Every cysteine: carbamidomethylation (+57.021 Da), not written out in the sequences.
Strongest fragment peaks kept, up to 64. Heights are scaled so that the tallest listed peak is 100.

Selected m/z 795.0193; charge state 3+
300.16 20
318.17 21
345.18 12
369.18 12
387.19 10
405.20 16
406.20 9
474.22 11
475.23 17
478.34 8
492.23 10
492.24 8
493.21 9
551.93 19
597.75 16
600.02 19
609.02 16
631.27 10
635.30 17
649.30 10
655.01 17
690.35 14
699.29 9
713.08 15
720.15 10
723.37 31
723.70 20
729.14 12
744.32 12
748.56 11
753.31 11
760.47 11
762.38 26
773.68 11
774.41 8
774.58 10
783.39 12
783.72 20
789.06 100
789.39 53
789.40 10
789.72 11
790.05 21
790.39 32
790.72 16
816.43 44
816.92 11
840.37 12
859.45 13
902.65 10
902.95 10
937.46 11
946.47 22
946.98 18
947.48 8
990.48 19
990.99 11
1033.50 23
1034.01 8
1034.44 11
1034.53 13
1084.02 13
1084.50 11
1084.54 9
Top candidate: TDTSSSSSSSSASSVSAHQPTQEK
Conf.: very likely
Next best: -
Calculated mass: 2382.0419 Da
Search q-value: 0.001
Source protein: Plasma membrane ATPase 1 (PMA1, P05030)
Residues: 2-25
Neutral mass: 2382.036 Da
Order not fixed by the main ion series: T1-D2, S11-S16, A17-K24
Peak assignments: 300.16 = b(3)-H2O, 318.17 = b(3), 387.19 = b(4)-H2O or y(3)-NH3, 405.20 = b(4), 474.22 = b(5)-H2O, 492.23 = b(5), 723.37 = b(16)++, 729.14 = y(14)++, 753.31 = b(8), 789.06 = prec-H2O+++, 840.37 = b(9), 859.45 = y(17)++, 902.95 = y(18)++, 946.47 = y(19)++, 1033.50 = y(21)++, 1084.02 = y(22)++

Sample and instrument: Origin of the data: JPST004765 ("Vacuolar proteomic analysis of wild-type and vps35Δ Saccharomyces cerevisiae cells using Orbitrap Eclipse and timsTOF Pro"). The sample derives from Saccharomyces cerevisiae. Sample details: strain: BY4741; material: isolated vacuoles; genotype: vps35 deletion; time: stationary phase. Proteins were proteolysed with trypsin. Expect fragment mass errors of up to 0.5 m/z.